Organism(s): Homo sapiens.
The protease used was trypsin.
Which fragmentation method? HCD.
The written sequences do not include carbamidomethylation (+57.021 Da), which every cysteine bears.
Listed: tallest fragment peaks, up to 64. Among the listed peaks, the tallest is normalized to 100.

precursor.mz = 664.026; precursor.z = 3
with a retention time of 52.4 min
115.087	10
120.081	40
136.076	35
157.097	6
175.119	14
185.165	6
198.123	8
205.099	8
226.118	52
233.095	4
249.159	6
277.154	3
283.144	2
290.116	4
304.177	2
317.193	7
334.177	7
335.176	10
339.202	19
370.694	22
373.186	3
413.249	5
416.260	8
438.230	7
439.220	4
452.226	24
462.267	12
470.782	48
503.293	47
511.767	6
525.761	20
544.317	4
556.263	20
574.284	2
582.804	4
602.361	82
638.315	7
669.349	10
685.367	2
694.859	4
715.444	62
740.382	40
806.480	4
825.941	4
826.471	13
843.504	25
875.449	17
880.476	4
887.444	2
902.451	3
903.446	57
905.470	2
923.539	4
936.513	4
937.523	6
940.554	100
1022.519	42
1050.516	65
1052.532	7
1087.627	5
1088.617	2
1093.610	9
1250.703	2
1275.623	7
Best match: FRHN[+0.9840]IAYFPQIVSVAAR (confidence 99%)
Mods: deamidation on N4
Cleavages seen: 13 of 16
Source protein: Isochorismatase domain-containing protein 2 (ISOC2, Q96AB3)
Observed mass: 1989.056 Da
Stretches of unproven order: F1-R2, H3-N4
Peak assignments: y1 (175.119), y3 (317.193), y4 (416.260), y5 (503.293), y6 (602.361), y7 (715.444), y8 (843.504), y9 (940.554), y9^2+ (470.782), y10 (1087.627), y10^2+ (544.317), b2 (304.177), b4 (556.263), b5 (669.349), b5^2+ (335.176), b6 (740.382), b6^2+ (370.694), b7 (903.446), b7^2+ (452.226), b8 (1050.516), b8^2+ (525.761), b9^2+ (574.284), b10 (1275.623), b10^2+ (638.315), b11^2+ (694.859), y8-NH3 (826.471), y8-H2O^2+ (413.249), y9-NH3 (923.539), y9-NH3^2+ (462.267), a7 (875.449), a8 (1022.519), internal-PQ-CO (198.123), internal-PQ (226.118), internal-PQI (339.202), internal-FPQ (373.186), immonium F (120.081), immonium Y (136.076)